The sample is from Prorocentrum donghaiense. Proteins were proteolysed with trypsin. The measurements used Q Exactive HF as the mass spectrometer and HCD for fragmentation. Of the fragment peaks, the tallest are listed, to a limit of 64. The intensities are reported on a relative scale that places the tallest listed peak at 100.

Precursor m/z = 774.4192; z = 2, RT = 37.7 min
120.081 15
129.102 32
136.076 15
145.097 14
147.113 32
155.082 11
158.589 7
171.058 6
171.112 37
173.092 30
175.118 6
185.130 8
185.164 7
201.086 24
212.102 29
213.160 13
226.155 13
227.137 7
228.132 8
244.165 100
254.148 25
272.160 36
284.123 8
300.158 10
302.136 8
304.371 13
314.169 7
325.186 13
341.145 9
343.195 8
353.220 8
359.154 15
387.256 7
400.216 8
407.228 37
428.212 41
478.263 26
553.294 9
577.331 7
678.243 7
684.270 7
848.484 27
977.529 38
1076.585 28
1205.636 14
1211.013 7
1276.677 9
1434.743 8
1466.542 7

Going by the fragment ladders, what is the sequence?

Precursor at m/z 774.4192 and 2+, hence neutral mass 1546.824 Da.

y series, reading in from the C-terminus, initial value water plus a proton (19.018):
y1 147.113: +128.095 = K
y2 244.165: +97.052 = P
y3 407.228: +163.063 = Y
y4 478.263: +71.035 = A
y5 577.331: +99.068 = V
y 848.484: +271.153 = residues not identified by this step
y 977.529: +129.045 = E
y 1076.585: +99.056 = V
y 1205.636: +129.051 = E
y 1276.677: +71.041 = A
y 1434.743: +158.066 = a gap that fits A + S, or G + T (order open)
Between the last y ion and the whole peptide (MH+): 113.09 = L/I

b ions, from the N-terminus, starting at a proton (1.007):
b2 171.112: +170.105 = a gap that fits A + V, or G + L/I (order open)
b3 272.160: +101.048 = T
b4 343.195: +71.035 = A

From b 171.112, y 1434.743 and the neutral mass: 57.02 = G

Result: LGTAEVE[271.153 Da]VAYPK, incomplete where a mass is shown. Each L may be isoleucine.

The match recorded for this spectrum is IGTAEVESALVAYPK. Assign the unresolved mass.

The gap of 271.153 is SAL, calculated 271.153.
The peptide's calculated mass is 1546.824 Da.

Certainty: 0.99
Fragment matches: 129.102 (y(1)-H2O), 136.076 (Y immonium), 145.097 (int. TA-CO), 147.113 (y(1)), 155.082 (int. TA-H2O), 171.112 (b(2)), 173.092 (int. TA), 185.130 (int. AL), 185.164 (int. LV-CO), 201.086 (int. AE), 213.160 (int. LV), 226.155 (y(2)-H2O), 227.137 (y(2)-NH3), 244.165 (y(2)), 254.148 (b(3)-H2O), 272.160 (b(3)), 284.123 (int. TAE-H2O), 302.136 (int. TAE), 325.186 (b(4)-H2O), 343.195 (b(4)), 359.154 (int. GTAE), 407.228 (y(3)), 478.263 (y(4)), 553.294 (b(6)-H2O), 577.331 (y(5)), 848.484 (y(8)), 977.529 (y(9)), 1076.585 (y(10)), 1205.636 (y(11)), 1276.677 (y(12)), 1434.743 (y(14))